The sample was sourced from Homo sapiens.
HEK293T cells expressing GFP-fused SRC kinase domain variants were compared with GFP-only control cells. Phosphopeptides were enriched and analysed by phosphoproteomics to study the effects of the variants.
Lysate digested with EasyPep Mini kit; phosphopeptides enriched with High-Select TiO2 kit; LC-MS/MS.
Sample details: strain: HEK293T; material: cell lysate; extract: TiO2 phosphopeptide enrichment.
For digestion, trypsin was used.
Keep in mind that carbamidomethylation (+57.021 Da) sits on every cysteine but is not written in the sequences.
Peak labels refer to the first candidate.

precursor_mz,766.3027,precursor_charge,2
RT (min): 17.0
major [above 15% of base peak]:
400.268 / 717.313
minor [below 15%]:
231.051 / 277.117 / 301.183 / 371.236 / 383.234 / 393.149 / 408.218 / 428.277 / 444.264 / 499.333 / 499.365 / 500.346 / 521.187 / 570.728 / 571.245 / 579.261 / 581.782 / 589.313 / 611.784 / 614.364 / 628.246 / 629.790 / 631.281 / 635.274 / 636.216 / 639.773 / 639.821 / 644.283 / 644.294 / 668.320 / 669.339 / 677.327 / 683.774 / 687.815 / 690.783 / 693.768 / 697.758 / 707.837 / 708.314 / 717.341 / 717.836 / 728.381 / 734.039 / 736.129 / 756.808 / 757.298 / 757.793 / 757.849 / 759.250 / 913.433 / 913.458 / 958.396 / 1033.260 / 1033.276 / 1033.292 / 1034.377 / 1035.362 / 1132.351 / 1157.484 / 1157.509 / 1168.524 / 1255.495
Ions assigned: 400.268 = y3; 499.333 = y4; 614.364 = y5; 570.728 = y9^2; 1255.495 = y10; 628.246 = y10^2; 277.117 = b2; 521.187 = b4; 636.216 = b5; 1033.260 = b8; 1132.351 = b9; 383.234 = y3-17; 913.433 = y8-98; 1157.509 = y10-98; 579.261 = y10-98^2; 683.774 = y11-18^2; 1034.377 = b9-98; 717.313 = precursor-98^2; 757.298 = precursor-18^2; 757.793 = precursor-17^2
Putative peptide: FEDEDS[Phospho]DDVPRK [almost certain, 99%]
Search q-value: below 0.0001; Protein's organism: Homo sapiens; Neutral mass: 1530.591 Da